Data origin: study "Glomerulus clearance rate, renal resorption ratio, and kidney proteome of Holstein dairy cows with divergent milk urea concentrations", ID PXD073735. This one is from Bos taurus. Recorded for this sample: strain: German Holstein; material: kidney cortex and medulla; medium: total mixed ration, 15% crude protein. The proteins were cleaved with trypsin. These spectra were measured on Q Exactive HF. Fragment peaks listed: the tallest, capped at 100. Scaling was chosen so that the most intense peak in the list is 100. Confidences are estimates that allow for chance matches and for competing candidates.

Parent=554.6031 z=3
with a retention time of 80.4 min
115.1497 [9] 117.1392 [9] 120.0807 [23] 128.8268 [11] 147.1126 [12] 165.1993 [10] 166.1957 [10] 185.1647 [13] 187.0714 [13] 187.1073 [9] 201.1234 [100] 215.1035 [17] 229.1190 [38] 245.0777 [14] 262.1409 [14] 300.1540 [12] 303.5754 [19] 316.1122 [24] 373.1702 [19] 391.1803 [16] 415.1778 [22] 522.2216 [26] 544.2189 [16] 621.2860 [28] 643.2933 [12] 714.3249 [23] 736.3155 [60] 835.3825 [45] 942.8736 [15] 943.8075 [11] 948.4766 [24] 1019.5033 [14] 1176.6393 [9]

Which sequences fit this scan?
DLADEVALVDVMEDK
Confidence: near certain, 99%

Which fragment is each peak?
147.1126 (y1+), 262.1409 (y2+), 391.1803 (y3+), 522.2216 (y4+), 621.2860 (y5+), 736.3155 (y6+), 835.3825 (y7+), 948.4766 (y8+), 1019.5033 (y9+), 229.1190 (b2+), 300.1540 (b3+), 415.1778 (b4+), 544.2189 (b5+), 643.2933 (b6+), 714.3249 (b7+), 373.1702 (y3-H2O+), 201.1234 (a2+), 187.0714 (internal AD), 187.1073 (internal VD-CO), 215.1035 (internal VD), 245.0777 (internal DE), 316.1122 (internal ADE)

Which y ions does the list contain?
y1, y2, y3, y4, y5, y6, y7, y8 and y9.

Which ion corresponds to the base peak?
Ion: a2+. m/z: 201.1234. Corresponds to the first 2 residues (DL), charge 1+, minus CO.

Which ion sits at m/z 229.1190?
m/z 229.1190 represents b2+, namely the first 2 residues (DL), charge 1+.